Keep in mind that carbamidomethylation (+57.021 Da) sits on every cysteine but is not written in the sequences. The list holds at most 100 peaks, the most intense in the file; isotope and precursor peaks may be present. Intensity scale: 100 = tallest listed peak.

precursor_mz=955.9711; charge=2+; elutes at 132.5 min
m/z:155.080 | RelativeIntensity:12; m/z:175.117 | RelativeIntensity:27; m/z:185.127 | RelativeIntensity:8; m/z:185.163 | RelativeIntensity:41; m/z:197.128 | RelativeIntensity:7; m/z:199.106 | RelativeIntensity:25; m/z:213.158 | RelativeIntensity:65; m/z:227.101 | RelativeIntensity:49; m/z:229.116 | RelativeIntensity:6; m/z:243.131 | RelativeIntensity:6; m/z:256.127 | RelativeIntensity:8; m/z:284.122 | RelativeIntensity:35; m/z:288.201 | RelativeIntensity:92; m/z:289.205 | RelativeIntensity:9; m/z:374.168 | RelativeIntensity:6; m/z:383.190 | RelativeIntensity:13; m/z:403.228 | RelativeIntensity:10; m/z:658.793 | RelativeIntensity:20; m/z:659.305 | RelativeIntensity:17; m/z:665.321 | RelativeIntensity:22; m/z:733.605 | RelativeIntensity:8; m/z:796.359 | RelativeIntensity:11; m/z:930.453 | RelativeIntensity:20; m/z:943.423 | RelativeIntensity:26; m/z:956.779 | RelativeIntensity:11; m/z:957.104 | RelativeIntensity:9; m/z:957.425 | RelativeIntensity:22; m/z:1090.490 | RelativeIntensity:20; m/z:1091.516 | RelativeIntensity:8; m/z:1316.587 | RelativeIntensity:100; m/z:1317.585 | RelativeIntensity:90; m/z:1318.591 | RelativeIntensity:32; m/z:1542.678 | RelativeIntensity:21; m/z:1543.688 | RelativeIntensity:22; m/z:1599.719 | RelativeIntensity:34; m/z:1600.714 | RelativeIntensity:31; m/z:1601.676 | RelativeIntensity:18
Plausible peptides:
1. VLVGPEPEFFMFDDIR (99%)
Mass error: -0.4 ppm
Cleavages seen: 11 of 15
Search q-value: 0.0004
Order taken from the database: V1-L2, P5-E6, P7-E8, F12-D13
Labelled peaks:
175.117 y1
288.201 y2
403.228 y3
665.321 y5
796.359 y6
943.423 y7
1090.490 y8
1316.587 y10
658.793 y10 2+
1542.678 y12
1599.719 y13
213.158 b2
185.163 a2
155.080 internal GP
199.106 internal PE-CO
227.101 internal PE
229.116 internal DI
284.122 internal GPE
374.168 internal PEF
383.190 internal VGPE
289.205 y2 iso1
1317.585 y10 iso1
1318.591 y10 iso2
1543.688 y12 iso1
1600.714 y13 iso1

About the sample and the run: enzyme=trypsin. Acquisition was done on Q Exactive.